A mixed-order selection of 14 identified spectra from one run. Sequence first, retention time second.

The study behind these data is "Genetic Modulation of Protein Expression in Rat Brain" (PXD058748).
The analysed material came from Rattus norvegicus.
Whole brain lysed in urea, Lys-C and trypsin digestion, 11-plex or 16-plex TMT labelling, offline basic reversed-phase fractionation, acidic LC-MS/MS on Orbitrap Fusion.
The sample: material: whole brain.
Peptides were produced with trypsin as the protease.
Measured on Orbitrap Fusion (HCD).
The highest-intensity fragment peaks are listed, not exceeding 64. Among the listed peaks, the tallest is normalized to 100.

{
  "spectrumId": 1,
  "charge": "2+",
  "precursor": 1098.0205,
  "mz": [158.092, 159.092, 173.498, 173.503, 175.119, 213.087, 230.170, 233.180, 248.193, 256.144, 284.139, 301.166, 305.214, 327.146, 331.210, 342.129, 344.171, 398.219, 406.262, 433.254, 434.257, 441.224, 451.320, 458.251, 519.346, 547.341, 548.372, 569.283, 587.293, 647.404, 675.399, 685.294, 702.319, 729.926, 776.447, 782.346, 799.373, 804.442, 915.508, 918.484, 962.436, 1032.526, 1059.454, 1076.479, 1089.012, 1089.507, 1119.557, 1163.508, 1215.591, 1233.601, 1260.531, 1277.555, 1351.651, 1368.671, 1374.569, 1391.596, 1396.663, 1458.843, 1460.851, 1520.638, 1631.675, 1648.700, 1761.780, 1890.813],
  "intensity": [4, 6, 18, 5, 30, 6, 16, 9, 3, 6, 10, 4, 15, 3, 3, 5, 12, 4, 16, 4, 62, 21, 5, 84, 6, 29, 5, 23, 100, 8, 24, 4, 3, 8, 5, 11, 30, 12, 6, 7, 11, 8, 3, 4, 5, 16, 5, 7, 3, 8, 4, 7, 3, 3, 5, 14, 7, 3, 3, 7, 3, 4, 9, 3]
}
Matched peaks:
175.119,y1 +R
458.251,y3 +PW
587.293,y4 +E
702.319,y5 +D
799.373,y6 +P
962.436,y7 +Y
1076.479,y8 +N
1163.508,y9 +S
1277.555,y10 +N
1391.596,y11 +N
1520.638,y12 +E
1648.700,y13 +Q
1761.780,y14 +L
434.257,b1 +(+304.21)-E
547.341,b2 +L
675.399,b3 +Q
804.442,b4 +E
918.484,b5 +N
1032.526,b6 +N
1119.557,b7 +S
1233.601,b8 +N
1396.663,b9 +Y
158.092,y1-NH3
344.171,y2-NH3
441.224,y3-NH3
569.283,y4-H2O
685.294,y5-NH3
782.346,y6-NH3
1059.454,y8-NH3
1260.531,y10-NH3
1374.569,y11-NH3
1631.675,y13-NH3
1215.591,b8-H2O
406.262,a1
519.346,a2
647.404,a3
776.447,a4
1368.671,a9
1089.012,precursor-H2O 2+
1089.507,precursor-NH3 2+
213.087,PD internal
256.144,PW-CO internal
284.139,PW internal
342.129,PDE internal
159.092,imm. W
305.214,whole tag
Possible peptides:
1. (+304.21)-ELQENNSNYPDEPWR, confident, 99%
Eluted at 49.4 min

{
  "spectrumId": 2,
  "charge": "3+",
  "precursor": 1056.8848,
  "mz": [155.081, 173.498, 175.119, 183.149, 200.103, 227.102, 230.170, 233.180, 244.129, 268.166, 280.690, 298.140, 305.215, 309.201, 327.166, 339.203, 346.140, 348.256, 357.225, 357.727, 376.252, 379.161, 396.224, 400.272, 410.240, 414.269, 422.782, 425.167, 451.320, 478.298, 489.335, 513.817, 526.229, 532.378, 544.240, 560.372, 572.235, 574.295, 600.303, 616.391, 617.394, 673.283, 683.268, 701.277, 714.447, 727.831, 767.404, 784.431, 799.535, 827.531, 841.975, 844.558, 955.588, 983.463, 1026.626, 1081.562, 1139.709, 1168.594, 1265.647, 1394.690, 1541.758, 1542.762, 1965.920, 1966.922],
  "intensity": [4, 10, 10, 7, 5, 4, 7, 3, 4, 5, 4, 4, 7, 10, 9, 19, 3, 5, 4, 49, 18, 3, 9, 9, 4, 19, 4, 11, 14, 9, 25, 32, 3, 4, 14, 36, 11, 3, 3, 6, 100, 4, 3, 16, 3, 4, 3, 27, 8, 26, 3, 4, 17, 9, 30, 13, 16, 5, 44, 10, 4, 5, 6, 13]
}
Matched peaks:
175.119,y1 +R
574.295,y5
784.431,y7 +PL
1081.562,y10 +PAE
1168.594,y11 +S
1265.647,y12 +P
1394.690,y13 +E
1541.758,y14 +F
376.252,b1 +(+304.21)-A
489.335,b2 +L
560.372,b3 +A
617.394,b4 +G
714.447,b5 +P
827.531,b6 +L
955.588,b7 +Q
1026.626,b8 +A
1139.709,b9 +I
767.404,y7-NH3
1965.920,y18-CH4SO
348.256,a1
532.378,a3
799.535,a6
155.081,GP internal
200.103,QA internal
227.102,PE internal
268.166,GPL internal
298.140,PAE internal
339.203,PLQ internal
396.224,GPLQ internal
410.240,PLQA internal
305.215,whole tag
1542.762,y14 isotope
1966.922,y18-CH4SO isotope
Possible peptides:
1. (+304.21)-ALAGPLQAIPEM(+15.99)DFEPSPAEPLGNVER, fairly confident, 90%
Eluted at 89.9 min

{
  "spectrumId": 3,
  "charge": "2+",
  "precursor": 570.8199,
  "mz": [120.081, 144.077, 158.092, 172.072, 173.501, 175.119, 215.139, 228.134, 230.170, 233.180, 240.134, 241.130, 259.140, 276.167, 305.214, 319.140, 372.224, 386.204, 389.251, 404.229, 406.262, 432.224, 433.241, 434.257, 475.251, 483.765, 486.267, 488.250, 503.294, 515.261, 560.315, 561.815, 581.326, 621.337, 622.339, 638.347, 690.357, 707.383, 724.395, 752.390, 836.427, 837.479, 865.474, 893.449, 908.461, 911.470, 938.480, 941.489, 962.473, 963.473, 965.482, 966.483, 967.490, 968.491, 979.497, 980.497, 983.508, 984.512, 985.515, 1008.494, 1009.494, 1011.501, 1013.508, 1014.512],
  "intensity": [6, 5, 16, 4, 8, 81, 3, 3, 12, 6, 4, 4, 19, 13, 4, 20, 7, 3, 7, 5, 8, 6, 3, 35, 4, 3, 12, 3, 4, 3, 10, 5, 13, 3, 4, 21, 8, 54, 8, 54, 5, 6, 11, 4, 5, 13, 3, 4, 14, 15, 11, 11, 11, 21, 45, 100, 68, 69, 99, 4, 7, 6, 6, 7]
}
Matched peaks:
175.119,y1 +R
276.167,y2 +T
389.251,y3 +L
503.294,y4 +N
560.315,y5 +G
707.383,y6 +F
434.257,b1 +(+304.21)-E
581.326,b2 +F
638.347,b3 +G
752.390,b4 +N
865.474,b5 +L
158.092,y1-NH3
259.140,y2-NH3
372.224,y3-NH3
486.267,y4-NH3
690.357,y6-NH3
406.262,a1
724.395,a4
837.479,a5
561.815,precursor-H2O 2+
319.140,FGN internal
386.204,GNLT internal
432.224,FGNL internal
120.081,imm. F
305.214,whole tag
Possible peptides:
1. (+304.21)-EFGNLTR, fairly confident, 85%
2. (+304.21)-EFGNITR, doubtful, 15%
Leucine and isoleucine cannot be told apart here.
Eluted at 35.3 min

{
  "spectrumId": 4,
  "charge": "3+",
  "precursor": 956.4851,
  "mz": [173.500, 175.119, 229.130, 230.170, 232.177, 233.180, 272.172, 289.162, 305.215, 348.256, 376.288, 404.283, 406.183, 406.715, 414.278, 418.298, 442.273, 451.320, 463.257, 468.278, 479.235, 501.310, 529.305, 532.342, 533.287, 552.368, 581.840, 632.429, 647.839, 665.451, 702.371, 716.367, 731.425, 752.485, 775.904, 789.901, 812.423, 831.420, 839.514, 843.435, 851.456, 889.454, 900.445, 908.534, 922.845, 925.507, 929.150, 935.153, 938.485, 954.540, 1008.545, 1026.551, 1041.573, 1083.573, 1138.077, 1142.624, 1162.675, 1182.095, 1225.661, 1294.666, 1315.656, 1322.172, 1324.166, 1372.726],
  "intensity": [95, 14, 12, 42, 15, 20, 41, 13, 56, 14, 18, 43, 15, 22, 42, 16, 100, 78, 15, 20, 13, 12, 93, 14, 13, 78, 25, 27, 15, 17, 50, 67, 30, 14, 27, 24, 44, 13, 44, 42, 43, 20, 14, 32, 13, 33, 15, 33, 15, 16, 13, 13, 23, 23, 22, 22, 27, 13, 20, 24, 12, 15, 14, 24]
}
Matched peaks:
451.320,y1 +K(+304.21)
552.368,y2 +T
665.451,y3 +L
752.485,y4 +S
839.514,y5 +S
954.540,y6 +D
1041.573,y7 +S
1142.624,y8 +T
442.273,b1 +(+304.21)-H
529.305,b2 +S
812.423,b5 +PGE
406.715,b5 2+
925.507,b6 +I
463.257,b6 2+
1026.551,b7 +T
1083.573,b8 +G
1294.666,b11 +PGG
647.839,b11 2+
716.367,b12 2+ +H
789.901,b13 2+ +F
1225.661,y9-CH4SO
1372.726,y10-CH4SO
1008.545,b7-H2O
533.287,b8-H2O 2+
414.278,a1
501.310,a2
935.153,precursor-CH4SO 3+
305.215,whole tag
Possible peptides:
1. (+304.21)-HSPGEITGPGGHFM(+15.99)TSDSSLTK(+304.21), confident, 99%
Eluted at 41.5 min

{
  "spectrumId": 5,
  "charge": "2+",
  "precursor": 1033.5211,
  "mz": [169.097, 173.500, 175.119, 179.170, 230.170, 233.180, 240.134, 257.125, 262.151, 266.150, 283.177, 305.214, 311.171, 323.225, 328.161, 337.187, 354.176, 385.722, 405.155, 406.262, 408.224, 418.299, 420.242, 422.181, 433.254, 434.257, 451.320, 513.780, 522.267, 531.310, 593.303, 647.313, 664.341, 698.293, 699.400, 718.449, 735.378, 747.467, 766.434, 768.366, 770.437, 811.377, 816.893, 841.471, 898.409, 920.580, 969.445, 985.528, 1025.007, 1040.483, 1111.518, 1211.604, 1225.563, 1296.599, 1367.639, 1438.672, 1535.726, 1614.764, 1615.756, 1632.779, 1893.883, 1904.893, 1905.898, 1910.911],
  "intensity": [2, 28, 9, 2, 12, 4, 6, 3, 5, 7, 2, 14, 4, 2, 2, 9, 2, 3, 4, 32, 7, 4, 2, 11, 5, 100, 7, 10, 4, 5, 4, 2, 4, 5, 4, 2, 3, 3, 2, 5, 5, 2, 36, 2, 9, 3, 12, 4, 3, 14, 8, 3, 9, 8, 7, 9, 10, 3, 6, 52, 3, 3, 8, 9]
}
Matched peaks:
175.119,y1 +R
262.151,y2 +S
422.181,y3 +C(+57.02)
698.293,y5 +FE
811.377,y6 +L
898.409,y7 +S
969.445,y8 +A
1040.483,y9 +A
1111.518,y10 +A
1225.563,y11 +N
1296.599,y12 +A
1367.639,y13 +A
1438.672,y14 +A
1535.726,y15 +P
768.366,y15 2+
1632.779,y16 +P
816.893,y16 2+
434.257,b1 +(+304.21)-E
531.310,b2 +P
699.400,b4 +PA
770.437,b5 +A
841.471,b6 +A
405.155,y3-NH3
1614.764,y16-H2O
1615.756,y16-NH3
406.262,a1
1025.007,precursor-NH3 2+
169.097,PA internal
240.134,PAA internal
257.125,AAN internal
266.150,PPA internal
311.171,PAAA internal
328.161,AAAN internal
337.187,PPAA internal
408.224,PPAAA internal
522.267,PPAAAN internal
305.214,whole tag
Possible peptides:
1. (+304.21)-EPPAAANAAASLFEC(+57.02)SR, confident, 99%
Eluted at 77.7 min

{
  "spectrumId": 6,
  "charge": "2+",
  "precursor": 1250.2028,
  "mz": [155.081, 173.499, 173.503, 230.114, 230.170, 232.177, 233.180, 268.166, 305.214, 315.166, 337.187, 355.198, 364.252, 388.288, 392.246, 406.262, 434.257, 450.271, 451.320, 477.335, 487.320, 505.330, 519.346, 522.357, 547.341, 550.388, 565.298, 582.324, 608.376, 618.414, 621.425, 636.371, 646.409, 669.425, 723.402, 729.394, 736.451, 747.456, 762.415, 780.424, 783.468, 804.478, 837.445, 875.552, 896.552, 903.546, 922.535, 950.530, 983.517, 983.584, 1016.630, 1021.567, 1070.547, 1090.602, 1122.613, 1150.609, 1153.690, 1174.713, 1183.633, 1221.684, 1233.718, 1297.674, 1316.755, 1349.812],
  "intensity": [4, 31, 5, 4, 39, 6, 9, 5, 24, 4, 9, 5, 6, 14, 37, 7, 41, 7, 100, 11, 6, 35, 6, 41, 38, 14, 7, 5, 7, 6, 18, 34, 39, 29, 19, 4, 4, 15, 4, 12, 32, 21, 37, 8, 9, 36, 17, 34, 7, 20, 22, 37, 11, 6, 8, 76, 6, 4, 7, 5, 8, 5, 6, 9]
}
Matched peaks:
451.320,y1 +K(+304.21)
522.357,y2 +A
669.425,y3 +F
783.468,y4 +N
896.552,y5 +I
983.584,y6 +S
1153.690,y8 +GL
1349.812,y10 +VP
392.246,b1 +(+304.21)-S
505.330,b2 +L
636.371,b3 +M
723.402,b4 +S
780.424,b5 +G
837.445,b6 +G
950.530,b7 +L
1021.567,b8 +A
1150.609,b9 +E
1233.718,y9-NH3
487.320,b2-H2O
762.415,b5-H2O
364.252,a1
477.335,a2
608.376,a3
922.535,a7
1122.613,a9
155.081,PG internal
268.166,PGL internal
315.166,SIN internal
355.198,PGLS internal
582.324,PGLSIN internal
305.214,whole tag
Possible peptides:
1. (+304.21)-SLMSGGLAEVPGLSINFAK(+304.21), fairly confident, 90%
Eluted at 95.9 min

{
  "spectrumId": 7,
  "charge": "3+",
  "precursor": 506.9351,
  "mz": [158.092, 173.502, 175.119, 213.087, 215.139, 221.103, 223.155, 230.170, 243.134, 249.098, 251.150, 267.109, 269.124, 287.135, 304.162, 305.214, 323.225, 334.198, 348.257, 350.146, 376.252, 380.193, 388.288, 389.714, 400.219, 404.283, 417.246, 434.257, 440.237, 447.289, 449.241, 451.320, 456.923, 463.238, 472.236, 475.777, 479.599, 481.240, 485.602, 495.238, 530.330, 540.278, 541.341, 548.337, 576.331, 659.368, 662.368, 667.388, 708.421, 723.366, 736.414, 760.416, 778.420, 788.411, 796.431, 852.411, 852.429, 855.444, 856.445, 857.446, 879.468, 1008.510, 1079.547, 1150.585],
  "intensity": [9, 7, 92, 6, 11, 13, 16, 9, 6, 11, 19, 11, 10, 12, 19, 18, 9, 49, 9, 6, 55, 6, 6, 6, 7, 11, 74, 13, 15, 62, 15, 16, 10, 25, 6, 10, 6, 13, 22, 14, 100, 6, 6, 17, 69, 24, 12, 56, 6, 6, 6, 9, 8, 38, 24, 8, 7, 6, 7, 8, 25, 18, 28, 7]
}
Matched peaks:
175.119,y1 +R
304.162,y2 +E
417.246,y3 +L
530.330,y4 +L
667.388,y5 +H
334.198,y5 2+
796.431,y6 +E
472.236,y7 2+ +M(+15.99)
376.252,b1 +(+304.21)-A
447.289,b2 +A
576.331,b3 +E
723.366,b4 +M(+15.99)
852.411,b5 +E
495.238,b6 2+ +H
158.092,y1-NH3
287.135,y2-NH3
400.219,y3-NH3
778.420,y6-H2O
389.714,y6-H2O 2+
879.468,y7-CH4SO
440.237,y7-CH4SO 2+
1008.510,y8-CH4SO
1079.547,y9-CH4SO
659.368,b4-CH4SO
788.411,b5-CH4SO
348.257,a1
548.337,a3
485.602,precursor-CH4SO 3+
215.139,LE-CO internal
223.155,HL-CO internal
243.134,LE internal
249.098,EH-H2O internal
251.150,HL internal
267.109,EH internal
380.193,EHL internal
305.214,whole tag
Possible peptides:
1. (+304.21)-AAEM(+15.99)EHLLER, confident, 99%
Eluted at 25.9 min

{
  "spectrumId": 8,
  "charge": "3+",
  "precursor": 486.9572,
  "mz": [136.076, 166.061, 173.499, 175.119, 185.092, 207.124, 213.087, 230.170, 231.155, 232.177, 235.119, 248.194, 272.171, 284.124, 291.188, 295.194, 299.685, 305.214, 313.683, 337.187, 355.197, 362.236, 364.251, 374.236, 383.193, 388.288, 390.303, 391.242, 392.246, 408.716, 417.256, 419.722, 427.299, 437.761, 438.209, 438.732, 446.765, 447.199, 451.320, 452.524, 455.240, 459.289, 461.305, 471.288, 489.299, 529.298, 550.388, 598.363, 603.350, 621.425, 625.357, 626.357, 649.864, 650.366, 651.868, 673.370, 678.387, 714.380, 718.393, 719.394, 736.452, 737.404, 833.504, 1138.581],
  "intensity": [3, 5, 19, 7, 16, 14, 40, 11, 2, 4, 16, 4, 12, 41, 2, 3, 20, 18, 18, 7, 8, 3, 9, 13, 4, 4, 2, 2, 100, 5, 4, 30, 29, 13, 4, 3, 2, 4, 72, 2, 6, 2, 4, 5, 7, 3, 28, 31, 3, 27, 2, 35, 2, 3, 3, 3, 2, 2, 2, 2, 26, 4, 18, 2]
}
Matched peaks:
451.320,y1 +K(+304.21)
550.388,y2 +V
621.425,y3 +A
736.452,y4 +D
833.504,y5 +P
417.256,y5 2+
392.246,b1 +(+304.21)-S
489.299,b2 +P
626.357,b3 +H
313.683,b3 2+
419.722,b5 2+ +PD
455.240,b6 2+ +A
471.288,b2-H2O
364.251,a1
461.305,a2
598.363,a3
185.092,PD-CO internal
207.124,PH-CO internal
213.087,PD internal
235.119,PH internal
284.124,PDA internal
383.193,PDAV internal
447.199,PHPD internal
305.214,whole tag
Possible peptides:
1. (+304.21)-SPHPDAVK(+304.21), confident, 99%
Eluted at 18.9 min

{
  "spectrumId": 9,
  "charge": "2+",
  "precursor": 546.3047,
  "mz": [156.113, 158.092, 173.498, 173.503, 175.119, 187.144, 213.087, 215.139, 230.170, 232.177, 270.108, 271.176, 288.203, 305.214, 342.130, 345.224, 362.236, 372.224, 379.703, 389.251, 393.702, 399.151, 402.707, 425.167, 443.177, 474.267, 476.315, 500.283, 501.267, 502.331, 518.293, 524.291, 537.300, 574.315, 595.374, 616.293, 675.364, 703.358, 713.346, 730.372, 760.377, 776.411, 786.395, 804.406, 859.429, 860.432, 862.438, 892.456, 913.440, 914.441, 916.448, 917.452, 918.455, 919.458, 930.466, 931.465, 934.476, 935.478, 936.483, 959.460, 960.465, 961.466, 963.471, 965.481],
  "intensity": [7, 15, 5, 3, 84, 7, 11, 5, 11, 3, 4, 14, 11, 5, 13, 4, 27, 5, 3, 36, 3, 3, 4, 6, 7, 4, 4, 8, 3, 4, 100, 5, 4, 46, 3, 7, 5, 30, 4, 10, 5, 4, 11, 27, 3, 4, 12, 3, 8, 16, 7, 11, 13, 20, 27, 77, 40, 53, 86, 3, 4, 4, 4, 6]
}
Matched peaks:
175.119,y1 +R
288.203,y2 +L
389.251,y3 +T
518.293,y4 +E
730.372,y6 +PD
362.236,b1 +(+304.21)-G
574.315,b3 +PD
703.358,b4 +E
804.406,b5 +T
158.092,y1-NH3
271.176,y2-NH3
372.224,y3-NH3
500.283,y4-H2O
501.267,y4-NH3
616.293,y5-NH3
713.346,y6-NH3
786.395,b5-H2O
675.364,a4
776.411,a5
537.300,precursor-H2O 2+
187.144,TL-CO internal
213.087,PD internal
215.139,TL internal
342.130,PDE internal
443.177,PDET internal
305.214,whole tag
Possible peptides:
1. (+304.21)-GPDETLR, confident, 99%
Eluted at 18.9 min

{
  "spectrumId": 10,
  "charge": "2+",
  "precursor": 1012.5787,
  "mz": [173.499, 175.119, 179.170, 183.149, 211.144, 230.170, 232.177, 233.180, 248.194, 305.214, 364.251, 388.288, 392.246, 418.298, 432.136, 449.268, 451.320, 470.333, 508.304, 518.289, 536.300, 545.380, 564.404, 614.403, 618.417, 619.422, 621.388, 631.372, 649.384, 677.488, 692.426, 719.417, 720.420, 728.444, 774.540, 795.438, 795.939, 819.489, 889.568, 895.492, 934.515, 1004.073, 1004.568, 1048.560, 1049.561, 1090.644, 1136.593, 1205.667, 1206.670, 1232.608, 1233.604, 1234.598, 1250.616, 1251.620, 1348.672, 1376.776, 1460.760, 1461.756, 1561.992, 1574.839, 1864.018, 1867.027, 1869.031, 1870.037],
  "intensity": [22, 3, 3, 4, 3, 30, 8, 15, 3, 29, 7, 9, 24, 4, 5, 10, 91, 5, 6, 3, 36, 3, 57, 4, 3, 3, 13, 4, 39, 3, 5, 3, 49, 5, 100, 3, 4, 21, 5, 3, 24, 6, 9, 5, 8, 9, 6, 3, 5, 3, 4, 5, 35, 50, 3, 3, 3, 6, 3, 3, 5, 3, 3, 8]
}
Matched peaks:
451.320,y1 +K(+304.21)
564.404,y2 +L
677.488,y3 +I
774.540,y4 +P
889.568,y5 +D
1090.644,y7 +NS
1205.667,y8 +D
392.246,b1 +(+304.21)-S
449.268,b2 +G
536.300,b3 +S
649.384,b4 +L
720.420,b5 +A
819.489,b6 +V
934.515,b7 +D
1048.560,b8 +N
1250.616,b10 +SD
1460.760,b12 +PI
518.289,b3-H2O
631.372,b4-H2O
1232.608,b10-H2O
364.251,a1
508.304,a3
621.388,a4
692.426,a5
1004.073,precursor-NH3 2+
183.149,PI-CO internal
211.144,PI internal
432.136,DNSD internal
305.214,whole tag
1004.568,precursor-NH3 2+ isotope
1233.604,b10-H2O isotope
1234.598,b10-H2O 2nd isotope
1251.620,b10 isotope
Possible peptides:
1. (+304.21)-SGSLAVDNSDPILK(+304.21), confident, 99%
Eluted at 63.9 min

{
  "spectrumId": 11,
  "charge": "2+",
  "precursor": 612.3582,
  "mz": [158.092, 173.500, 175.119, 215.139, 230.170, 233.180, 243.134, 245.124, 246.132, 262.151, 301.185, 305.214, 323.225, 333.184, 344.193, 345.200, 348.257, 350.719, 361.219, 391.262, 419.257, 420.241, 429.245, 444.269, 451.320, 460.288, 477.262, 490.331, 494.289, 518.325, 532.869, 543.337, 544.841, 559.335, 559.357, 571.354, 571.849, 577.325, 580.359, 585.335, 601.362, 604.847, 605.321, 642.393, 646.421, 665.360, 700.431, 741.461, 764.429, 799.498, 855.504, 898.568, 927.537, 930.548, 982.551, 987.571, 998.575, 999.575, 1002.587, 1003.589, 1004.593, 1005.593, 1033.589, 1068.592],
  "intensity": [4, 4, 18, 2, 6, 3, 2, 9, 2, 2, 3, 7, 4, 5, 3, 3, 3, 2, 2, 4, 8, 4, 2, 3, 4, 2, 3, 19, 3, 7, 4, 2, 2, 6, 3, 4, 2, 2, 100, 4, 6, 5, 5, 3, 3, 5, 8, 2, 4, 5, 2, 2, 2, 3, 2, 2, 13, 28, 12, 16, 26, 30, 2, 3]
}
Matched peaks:
175.119,y1 +R
262.151,y2 +S
361.219,y3 +V
460.288,y4 +V
559.357,y5 +V
419.257,b1 +(+304.21)-N
518.325,b2 +V
665.360,b3 +M(+15.99)
764.429,b4 +V
158.092,y1-NH3
245.124,y2-NH3
344.193,y3-NH3
642.393,y6-CH4SO
741.461,y7-CH4SO
601.362,b3-CH4SO
700.431,b4-CH4SO
799.498,b5-CH4SO
898.568,b6-CH4SO
391.262,a1
490.331,a2
580.359,precursor-CH4SO 2+
305.214,whole tag
Possible peptides:
1. (+304.21)-NVM(+15.99)VVVSR, confident, 99%
Eluted at 29.7 min

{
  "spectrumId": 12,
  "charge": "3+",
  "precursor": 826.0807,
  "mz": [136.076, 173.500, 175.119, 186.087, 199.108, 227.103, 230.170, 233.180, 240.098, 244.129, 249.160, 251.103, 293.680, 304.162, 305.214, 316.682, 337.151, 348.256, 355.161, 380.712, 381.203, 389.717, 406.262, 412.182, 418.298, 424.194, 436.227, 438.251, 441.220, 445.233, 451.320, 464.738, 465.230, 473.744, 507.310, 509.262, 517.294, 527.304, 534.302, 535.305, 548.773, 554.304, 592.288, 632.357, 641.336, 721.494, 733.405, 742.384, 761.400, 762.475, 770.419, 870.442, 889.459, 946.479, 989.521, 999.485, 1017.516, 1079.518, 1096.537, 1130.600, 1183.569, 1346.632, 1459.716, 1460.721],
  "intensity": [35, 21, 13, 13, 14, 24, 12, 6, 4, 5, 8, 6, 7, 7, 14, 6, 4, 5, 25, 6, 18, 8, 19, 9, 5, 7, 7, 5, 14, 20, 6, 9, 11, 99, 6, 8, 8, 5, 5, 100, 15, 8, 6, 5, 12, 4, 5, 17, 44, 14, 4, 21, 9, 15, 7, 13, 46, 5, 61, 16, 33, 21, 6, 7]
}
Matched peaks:
175.119,y1 +R
304.162,y2 +E
441.220,y3 +H
554.304,y4 +L
641.336,y5 +S
742.384,y6 +T
870.442,y7 +Q
999.485,y8 +E
1096.537,y9 +P
548.773,y9 2+
1183.569,y10 +S
592.288,y10 2+
1346.632,y11 +Y
1459.716,y12 +L
406.262,b1 +(+304.21)-T
535.305,b2 +E
632.357,b3 +P
761.400,b4 +E
889.459,b5 +Q
946.479,b6 +G
1017.516,b7 +A
1130.600,b8 +L
424.194,y3-NH3
1079.518,y9-NH3
517.294,b2-H2O
1460.721,b11-NH3
507.310,a2
733.405,a4
989.521,a7
186.087,QG internal
199.108,EP-CO internal
227.103,EP internal
251.103,YS internal
337.151,PEQ-H2O internal
355.161,PEQ internal
412.182,PEQG internal
136.076,imm. Y
305.214,whole tag
Possible peptides:
1. (+304.21)-TEPEQGALYSPEQTSLHER, confident, 99%
Eluted at 36.6 min

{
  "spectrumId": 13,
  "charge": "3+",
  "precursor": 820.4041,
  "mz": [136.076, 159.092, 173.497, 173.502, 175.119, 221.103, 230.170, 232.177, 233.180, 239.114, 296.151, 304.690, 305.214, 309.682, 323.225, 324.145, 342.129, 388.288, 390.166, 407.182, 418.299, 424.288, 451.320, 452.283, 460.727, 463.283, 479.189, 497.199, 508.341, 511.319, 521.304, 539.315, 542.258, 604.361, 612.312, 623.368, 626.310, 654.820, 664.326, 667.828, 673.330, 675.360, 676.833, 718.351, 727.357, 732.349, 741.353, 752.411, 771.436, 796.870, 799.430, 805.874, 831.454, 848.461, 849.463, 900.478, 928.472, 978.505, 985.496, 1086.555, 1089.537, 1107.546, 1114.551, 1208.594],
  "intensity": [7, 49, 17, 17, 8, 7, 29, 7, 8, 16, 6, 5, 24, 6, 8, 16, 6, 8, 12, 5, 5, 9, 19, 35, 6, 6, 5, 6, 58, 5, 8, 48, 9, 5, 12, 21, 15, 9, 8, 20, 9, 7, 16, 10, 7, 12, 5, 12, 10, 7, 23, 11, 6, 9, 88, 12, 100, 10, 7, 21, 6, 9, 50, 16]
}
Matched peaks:
451.320,y1 +K(+304.21)
508.341,y2 +G
623.368,y3 +D
752.411,y4 +E
849.463,y5 +P
978.505,y6 +E
1107.546,y7 +E
1208.594,y8 +T
673.330,y9 2+ +H
452.283,b1 +(+304.21)-F
539.315,b2 +S
799.430,b4 +PY
928.472,b5 +E
1114.551,b6 +W
626.310,b7 2+ +H
676.833,b8 2+ +T
741.353,b9 2+ +E
805.874,b10 2+ +E
831.454,y5-H2O
1089.537,y7-H2O
664.326,y9-H2O 2+
521.304,b2-H2O
667.828,b8-H2O 2+
732.349,b9-H2O 2+
796.870,b10-H2O 2+
424.288,a1
511.319,a2
771.436,a4
900.478,a5
1086.555,a6
221.103,HT-H2O internal
239.114,HT internal
296.151,WH-CO internal
324.145,WH internal
342.129,PED internal
390.166,PYE internal
479.189,YEW internal
497.199,HTEE internal
136.076,imm. Y
159.092,imm. W
305.214,whole tag
Possible peptides:
1. (+304.21)-FSPYEWHTEEPEDGK(+304.21), confident, 99%
Eluted at 62.3 min

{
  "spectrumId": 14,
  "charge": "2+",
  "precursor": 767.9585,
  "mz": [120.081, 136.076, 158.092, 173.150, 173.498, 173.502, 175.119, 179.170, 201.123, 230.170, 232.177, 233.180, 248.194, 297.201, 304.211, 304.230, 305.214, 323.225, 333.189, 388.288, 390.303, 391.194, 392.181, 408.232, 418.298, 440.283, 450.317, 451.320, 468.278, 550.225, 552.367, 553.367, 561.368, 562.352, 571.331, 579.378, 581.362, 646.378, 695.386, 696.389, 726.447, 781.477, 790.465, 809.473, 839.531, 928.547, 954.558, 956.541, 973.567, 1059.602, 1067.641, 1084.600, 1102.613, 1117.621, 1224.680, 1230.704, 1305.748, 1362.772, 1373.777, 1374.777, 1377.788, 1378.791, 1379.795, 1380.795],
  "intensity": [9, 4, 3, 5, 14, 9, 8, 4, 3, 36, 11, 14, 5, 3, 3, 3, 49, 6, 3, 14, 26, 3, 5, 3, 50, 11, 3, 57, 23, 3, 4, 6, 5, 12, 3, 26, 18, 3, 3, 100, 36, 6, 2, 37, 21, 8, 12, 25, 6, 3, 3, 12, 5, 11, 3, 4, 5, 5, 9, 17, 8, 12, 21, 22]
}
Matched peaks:
451.320,y1 +K(+304.21)
579.378,y2 +Q
726.447,y3 +F
839.531,y4 +L
954.558,y5 +D
1067.641,y6 +L
468.278,b1 +(+304.21)-Y
581.362,b2 +L
696.389,b3 +D
809.473,b4 +L
956.541,b5 +F
1084.600,b6 +Q
561.368,y2-H2O
562.352,y2-NH3
440.283,a1
553.367,a2
781.477,a4
928.547,a5
120.081,imm. F
136.076,imm. Y
305.214,whole tag
Possible peptides:
1. (+304.21)-YLDLFQK(+304.21), confident, 99%
Eluted at 90.0 min